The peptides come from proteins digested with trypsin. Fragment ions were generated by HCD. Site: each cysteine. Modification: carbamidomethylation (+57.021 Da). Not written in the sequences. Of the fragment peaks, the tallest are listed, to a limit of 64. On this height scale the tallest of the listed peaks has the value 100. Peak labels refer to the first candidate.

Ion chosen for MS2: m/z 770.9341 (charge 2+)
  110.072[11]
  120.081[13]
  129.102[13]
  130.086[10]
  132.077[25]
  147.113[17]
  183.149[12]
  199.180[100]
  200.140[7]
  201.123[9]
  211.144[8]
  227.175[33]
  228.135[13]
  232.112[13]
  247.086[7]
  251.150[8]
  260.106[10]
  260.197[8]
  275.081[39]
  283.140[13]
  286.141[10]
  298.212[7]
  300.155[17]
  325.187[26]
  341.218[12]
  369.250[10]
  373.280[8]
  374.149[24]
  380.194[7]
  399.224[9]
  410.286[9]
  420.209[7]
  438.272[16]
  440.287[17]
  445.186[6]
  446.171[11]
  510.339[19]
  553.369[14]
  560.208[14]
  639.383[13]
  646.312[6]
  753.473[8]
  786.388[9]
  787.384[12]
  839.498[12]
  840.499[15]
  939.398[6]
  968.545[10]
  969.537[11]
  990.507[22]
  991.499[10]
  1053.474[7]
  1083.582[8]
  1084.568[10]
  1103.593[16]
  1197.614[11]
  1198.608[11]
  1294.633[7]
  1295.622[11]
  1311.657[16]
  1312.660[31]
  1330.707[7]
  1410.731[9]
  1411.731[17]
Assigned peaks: 147.113 = y1; 420.209 = y4; 990.507 = y10; 1103.593 = y11; 1330.707 = y13; 211.144 = b2; 325.187 = b3; 438.272 = b4; 129.102 = y1-H2O; 130.086 = y1-NH3; 183.149 = a2
Assignment: PLNIIGTALLDGTDK (strong)
Mods: none
Elemental formula: C68H117N17O23
Monoisotopic mass: 1539.8508 Da
Precursor error: +1.8 ppm
Share of listed intensity explained: 17%
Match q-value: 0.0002
Observed mass: 1539.854 Da
Probably mixed in: LINCVADIVNNDESIEHLLK [z=3] - 227.175 = b2; 260.197 = y2; 341.218 = b3; 373.280 = y3; 510.339 = y4; 639.383 = y5; 839.498 = y7; 968.545 = y8; 1197.614 = y10; 1311.657 = y11